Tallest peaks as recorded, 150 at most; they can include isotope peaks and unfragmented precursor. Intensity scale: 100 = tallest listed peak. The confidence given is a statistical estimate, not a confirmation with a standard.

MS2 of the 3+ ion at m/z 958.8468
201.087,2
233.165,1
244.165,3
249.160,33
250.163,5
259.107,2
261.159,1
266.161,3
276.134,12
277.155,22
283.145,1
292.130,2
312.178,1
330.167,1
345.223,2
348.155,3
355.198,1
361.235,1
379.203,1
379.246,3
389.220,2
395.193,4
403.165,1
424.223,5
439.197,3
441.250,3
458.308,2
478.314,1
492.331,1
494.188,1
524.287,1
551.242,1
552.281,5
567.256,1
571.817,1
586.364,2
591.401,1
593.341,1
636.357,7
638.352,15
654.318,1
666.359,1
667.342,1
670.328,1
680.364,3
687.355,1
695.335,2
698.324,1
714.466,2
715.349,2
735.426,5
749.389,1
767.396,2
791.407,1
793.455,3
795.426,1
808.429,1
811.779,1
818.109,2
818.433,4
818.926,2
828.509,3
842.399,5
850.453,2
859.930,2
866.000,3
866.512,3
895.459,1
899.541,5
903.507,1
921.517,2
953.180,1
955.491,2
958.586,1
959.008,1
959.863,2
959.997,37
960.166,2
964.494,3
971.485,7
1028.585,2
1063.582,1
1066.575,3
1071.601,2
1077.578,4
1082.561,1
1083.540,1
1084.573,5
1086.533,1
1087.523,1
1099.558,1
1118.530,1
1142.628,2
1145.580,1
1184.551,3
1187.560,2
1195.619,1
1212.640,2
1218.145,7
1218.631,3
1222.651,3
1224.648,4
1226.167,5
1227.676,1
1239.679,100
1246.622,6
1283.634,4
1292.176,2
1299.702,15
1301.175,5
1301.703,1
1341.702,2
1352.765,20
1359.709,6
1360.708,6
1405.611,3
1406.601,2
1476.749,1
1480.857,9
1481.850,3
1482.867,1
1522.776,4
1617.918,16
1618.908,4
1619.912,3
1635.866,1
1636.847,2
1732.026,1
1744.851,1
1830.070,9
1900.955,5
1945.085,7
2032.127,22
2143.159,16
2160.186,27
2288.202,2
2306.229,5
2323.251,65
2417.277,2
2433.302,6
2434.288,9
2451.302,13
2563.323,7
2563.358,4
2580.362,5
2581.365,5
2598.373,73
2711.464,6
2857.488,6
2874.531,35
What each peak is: y11 (1239.679), y22 (2598.373), y20 (2323.251), precursor (2874.531), a2 (249.160), y19 (2160.186), b2 (277.155), y18 (2032.127), y12 (1352.765), y14 (1617.918), y19-NH3 (2143.159), y22++ (1299.702), y21 (2451.302), internal FQ (276.134), y13 (1480.857), y16 (1830.070), y21-H2O isotope (2434.288), y17 (1945.085), y23 (2711.464), y21-H2O (2433.302), y8 (899.541), y20-NH3 (2306.229), b4 (552.281), a2 isotope (250.163), y21++ (1226.167), b3 (424.223), y22-H2O isotope (2581.365), y22-H2O (2580.362), y14 isotope (1618.908), b12 (1522.776), b13++ (818.433), internal FQY (439.197), y11-NH3 (1222.651), internal HK (266.161), internal IHK (379.246), y7 (828.509), y14 2nd isotope (1619.912), y13 isotope (1481.850), y15++ (866.000), b5 (715.349), internal EA (201.087), y5 (586.364), internal QY (292.130), y3 (345.223), internal IFQ (389.220), y19-H2O++ (1071.601), b23-H2O++ (1341.702), y9 (1028.585), y4 (458.308), y6 (714.466), y10 (1142.628), internal FQYQ (567.256), b13 (1635.866), precursor-NH3+++ (953.180), internal IHKI (492.331), a4 (524.287), a5 (687.355), internal IF-CO (233.165), internal IF (261.159), b5-NH3 (698.324), y10++ (571.817), internal PNEANK (654.318), internal YQSD (494.188), internal VIHK (478.314)
Call: YIFQYQSDVIHKIPNEANKQIGLR (confidence 99%)
Formula: C131H204N36O37
Mass error: -0.1 ppm
Matched intensity: 72%
Cleavages seen: 21 of 23
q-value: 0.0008
Protein: Vitellogenin (NEMVEDRAFT_v1g205229, A7S177)
Location: 22-45
Organism: Nematostella vectensis
Precursor neutral mass: 2873.519 Da

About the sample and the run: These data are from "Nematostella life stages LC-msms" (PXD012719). The analysed material came from Nematostella vectensis. Digested with trypsin. Instrument | Q Exactive. Fragments with a clear isotope pattern were recalculated as singly charged ions.